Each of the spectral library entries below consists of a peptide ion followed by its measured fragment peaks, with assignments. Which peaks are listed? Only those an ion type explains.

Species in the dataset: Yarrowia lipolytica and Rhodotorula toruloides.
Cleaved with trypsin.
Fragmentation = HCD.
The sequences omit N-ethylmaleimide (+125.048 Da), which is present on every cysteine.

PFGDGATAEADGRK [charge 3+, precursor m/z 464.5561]
[
120.080 <18> <Imm-F>
129.101 <41> <y1-H2O>
130.085 <23> <y1-NH3>
147.112 <45> <y1>
173.091 <17> <int. AT>
217.132 <69> <a2>
245.128 <15> <b2>
329.168 <36> <y6-H2O²⁺>
360.234 <48> <y3>
373.692 <19> <y7²⁺>
417.175 <27> <b4>
424.216 <29> <y8²⁺>
474.199 <20> <b5>
475.262 <44> <y4>
488.246 <26> <y10²⁺>
545.236 <31> <b6>
545.760 <19> <y11²⁺>
546.298 <100> <y5>
574.269 <73> <y12²⁺>
628.272 <59> <b7-H2O>
638.799 <24> <y13-H2O²⁺>
646.285 <22> <b7>
647.805 <88> <y13²⁺>
657.333 <19> <y6-H2O>
675.340 <99> <y6>
717.316 <18> <b8>
746.377 <62> <y7>
847.422 <54> <y8>
]
Confidence in the match: almost certain

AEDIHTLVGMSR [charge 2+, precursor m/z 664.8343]
[
110.070 <24> <Imm-H>
173.091 <7> <a2>
175.118 <8> <y1>
201.087 <11> <b2>
239.113 <5> <int. HT>
251.149 <8> <int. IH>
316.113 <60> <b3>
441.734 <31> <y8-H2O²⁺>
450.211 <32> <y4>
450.738 <56> <y8²⁺>
498.275 <15> <y9-H2O²⁺>
507.280 <20> <y9²⁺>
538.261 <19> <a5>
549.281 <19> <y5>
564.795 <22> <y10²⁺>
566.255 <24> <b5>
629.312 <25> <y11²⁺>
649.299 <7> <b6-H2O>
655.828 <64> <precursor-H2O²⁺>
662.364 <38> <y6>
667.304 <11> <b6>
745.400 <11> <y7-H2O>
762.388 <7> <b7-H2O>
763.412 <100> <y7>
879.470 <6> <b8>
882.454 <8> <y8-H2O>
900.471 <78> <y8>
1013.562 <8> <y9>
1128.588 <22> <y10>
]
Confidence in the match: almost certain